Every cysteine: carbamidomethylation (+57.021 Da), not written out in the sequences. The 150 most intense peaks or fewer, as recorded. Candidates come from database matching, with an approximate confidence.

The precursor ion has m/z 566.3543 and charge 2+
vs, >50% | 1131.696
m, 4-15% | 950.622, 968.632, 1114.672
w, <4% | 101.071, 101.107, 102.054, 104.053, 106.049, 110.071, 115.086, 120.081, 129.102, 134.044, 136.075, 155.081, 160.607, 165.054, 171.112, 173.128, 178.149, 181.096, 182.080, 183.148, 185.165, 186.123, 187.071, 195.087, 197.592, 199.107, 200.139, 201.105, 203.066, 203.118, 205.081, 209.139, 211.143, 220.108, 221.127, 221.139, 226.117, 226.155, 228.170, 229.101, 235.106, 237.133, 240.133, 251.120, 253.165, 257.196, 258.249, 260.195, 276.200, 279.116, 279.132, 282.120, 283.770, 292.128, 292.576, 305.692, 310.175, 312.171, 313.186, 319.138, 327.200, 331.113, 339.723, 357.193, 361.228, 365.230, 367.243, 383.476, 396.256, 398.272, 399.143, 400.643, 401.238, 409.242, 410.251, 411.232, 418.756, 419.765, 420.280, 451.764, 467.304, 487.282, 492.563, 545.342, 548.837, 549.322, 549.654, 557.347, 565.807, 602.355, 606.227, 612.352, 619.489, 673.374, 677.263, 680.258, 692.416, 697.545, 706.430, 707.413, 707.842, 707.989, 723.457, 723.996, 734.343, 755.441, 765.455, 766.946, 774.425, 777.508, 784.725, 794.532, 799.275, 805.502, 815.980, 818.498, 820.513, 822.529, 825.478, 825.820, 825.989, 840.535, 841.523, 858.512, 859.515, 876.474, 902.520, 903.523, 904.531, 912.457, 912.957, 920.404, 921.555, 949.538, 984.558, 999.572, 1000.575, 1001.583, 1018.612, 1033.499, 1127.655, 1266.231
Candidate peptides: {"IPRSRLVKY": "90%"}
Calculated mass: 1130.6924 Da
Bonds covered: 8 of 8
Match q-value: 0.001
Residues whose order the peaks leave open: none
Interpreted peaks:
182.080  y1
310.175  y2
409.242  y3
339.723  y5^2
765.455  y6
921.555  y7
1018.612  y8
211.143  b2
367.243  b3
305.692  b5^2
723.457  b6
822.529  b7
950.622  b8
1001.583  y8-17
706.430  b6-17
805.502  b7-17
467.304  b8-17^2
183.148  a2
794.532  a7
557.347  precursor-18^2
1131.696  precursor
101.107  imm. K
136.075  imm. Y

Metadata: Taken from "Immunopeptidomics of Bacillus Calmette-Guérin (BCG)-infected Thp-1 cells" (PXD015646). The sample: organism: Homo sapiens infected with Mycobacterium bovis BCG; strain: THP-1; material: macrophage-like cells (PMA-differentiated); treatment: infection with BCG-GFP; extract: HLA class I-bound peptides (W6/32 immunoprecipitation); fraction: pooled even HPLC fractions. Prep note: protease digestion skipped. Instrument = Orbitrap Fusion Lumos.